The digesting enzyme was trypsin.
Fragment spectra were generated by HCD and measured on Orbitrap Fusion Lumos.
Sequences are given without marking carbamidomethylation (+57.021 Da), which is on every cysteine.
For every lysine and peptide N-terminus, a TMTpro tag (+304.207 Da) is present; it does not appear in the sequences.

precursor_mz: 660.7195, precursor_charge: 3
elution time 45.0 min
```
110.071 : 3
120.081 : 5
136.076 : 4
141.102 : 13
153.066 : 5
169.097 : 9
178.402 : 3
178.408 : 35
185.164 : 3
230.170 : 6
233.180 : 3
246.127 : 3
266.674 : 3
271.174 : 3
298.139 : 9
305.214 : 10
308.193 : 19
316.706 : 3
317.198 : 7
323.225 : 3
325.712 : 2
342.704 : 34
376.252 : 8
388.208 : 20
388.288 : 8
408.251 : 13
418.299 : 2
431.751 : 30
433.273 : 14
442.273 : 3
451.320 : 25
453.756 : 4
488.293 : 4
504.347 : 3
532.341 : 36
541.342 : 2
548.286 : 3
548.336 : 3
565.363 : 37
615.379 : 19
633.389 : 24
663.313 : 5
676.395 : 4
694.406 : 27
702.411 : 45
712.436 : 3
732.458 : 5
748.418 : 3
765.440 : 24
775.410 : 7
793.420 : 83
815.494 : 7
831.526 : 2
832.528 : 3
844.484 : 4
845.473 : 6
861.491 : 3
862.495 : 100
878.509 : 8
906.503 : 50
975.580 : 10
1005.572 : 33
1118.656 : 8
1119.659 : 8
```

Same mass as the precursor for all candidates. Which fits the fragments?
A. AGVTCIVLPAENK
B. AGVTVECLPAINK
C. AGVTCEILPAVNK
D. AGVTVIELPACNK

The answer is AGVTCIVLPAENK, option A.

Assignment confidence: 0.99
Marked peaks: 451.320 y1; 565.363 y2; 694.406 y3; 765.440 y4; 862.495 y5; 431.751 y5^2; 975.580 y6; 488.293 y6^2; 376.252 b1; 433.273 b2; 532.341 b3; 633.389 b4; 793.420 b5; 906.503 b6; 1005.572 b7; 1118.656 b8; 548.336 y2-17; 676.395 y3-18; 748.418 y4-17; 844.484 y5-18; 845.473 y5-17; 615.379 b4-18; 775.410 b5-18; 504.347 a3; 878.509 a6; 141.102 int. PA-28; 169.097 int. PA; 298.139 int. PAE; 305.214 cleaved tag; 1119.659 b8+i